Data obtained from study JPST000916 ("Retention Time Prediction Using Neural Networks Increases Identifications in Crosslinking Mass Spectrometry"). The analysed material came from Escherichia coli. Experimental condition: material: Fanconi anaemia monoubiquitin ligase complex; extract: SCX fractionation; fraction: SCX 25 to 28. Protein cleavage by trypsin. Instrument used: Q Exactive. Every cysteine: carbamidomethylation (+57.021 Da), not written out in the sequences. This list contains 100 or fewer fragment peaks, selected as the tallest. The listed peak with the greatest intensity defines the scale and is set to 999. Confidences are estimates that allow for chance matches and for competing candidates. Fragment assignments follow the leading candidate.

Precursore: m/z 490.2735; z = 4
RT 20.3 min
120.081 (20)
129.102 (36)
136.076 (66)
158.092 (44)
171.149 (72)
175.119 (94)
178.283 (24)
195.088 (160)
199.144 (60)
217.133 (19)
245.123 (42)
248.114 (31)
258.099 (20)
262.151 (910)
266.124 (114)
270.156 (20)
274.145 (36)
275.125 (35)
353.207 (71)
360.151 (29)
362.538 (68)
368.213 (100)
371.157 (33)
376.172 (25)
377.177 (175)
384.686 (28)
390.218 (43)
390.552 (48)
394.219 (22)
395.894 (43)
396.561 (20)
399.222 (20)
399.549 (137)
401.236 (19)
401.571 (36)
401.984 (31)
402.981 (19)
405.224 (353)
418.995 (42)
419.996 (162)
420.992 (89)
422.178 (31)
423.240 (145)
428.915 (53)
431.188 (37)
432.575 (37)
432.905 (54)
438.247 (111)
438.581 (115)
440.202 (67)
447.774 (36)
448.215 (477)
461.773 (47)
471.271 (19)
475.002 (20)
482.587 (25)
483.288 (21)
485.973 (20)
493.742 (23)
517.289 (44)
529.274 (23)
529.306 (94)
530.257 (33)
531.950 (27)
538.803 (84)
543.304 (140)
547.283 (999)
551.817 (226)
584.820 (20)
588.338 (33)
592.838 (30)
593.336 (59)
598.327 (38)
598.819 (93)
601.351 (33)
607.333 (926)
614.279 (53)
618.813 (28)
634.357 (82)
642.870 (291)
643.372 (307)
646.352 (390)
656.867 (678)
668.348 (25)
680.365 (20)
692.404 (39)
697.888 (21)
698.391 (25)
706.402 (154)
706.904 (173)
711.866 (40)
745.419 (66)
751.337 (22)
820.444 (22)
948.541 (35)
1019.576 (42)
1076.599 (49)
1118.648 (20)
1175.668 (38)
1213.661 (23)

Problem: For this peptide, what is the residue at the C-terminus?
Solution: Residue: arginine (R).

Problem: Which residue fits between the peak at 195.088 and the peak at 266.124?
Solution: A difference of 71.036 is observed; it matches alanine (A), residue mass 71.037.

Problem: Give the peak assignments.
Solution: 175.119 y1, 262.151 y2, 377.177 y3, 448.215 y4, 547.283 y5, 274.145 y5++, 646.352 y6, 745.419 y7, 195.088 b2, 266.124 b3, 394.219 b4, 461.773 b8++, 543.304 b9++, 362.538 b9+++, 1213.661 b10, 607.333 b10++, 405.224 b10+++, 656.867 b11++, 438.247 b11+++, 706.402 b12++, 471.271 b12+++, 158.092 y1-NH3, 245.123 y2-NH3, 360.151 y3-NH3, 431.188 y4-NH3, 529.274 y5-H2O, 530.257 y5-NH3, 248.114 b3-H2O, 598.327 b10-H2O++, 598.819 b10-NH3++, 697.888 b12-NH3++, 171.149 int(VV-CO), 199.144 int(VV), 120.081 imm F, 136.076 imm Y, 438.581 b11+++ 13C, 698.391 b12-NH3++ 13C, 706.904 b12++ 13C

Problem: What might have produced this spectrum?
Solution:
1. HGAKKRPFYQVVVADSR (0.99)

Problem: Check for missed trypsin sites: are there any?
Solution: 2 (after K4 and K5).

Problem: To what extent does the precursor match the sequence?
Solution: The expected m/z is 490.2734, making the error +0.1 ppm.

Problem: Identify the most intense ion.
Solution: That's y5 at m/z 547.283, in other words the last 5 residues (VADSR), charge 1+.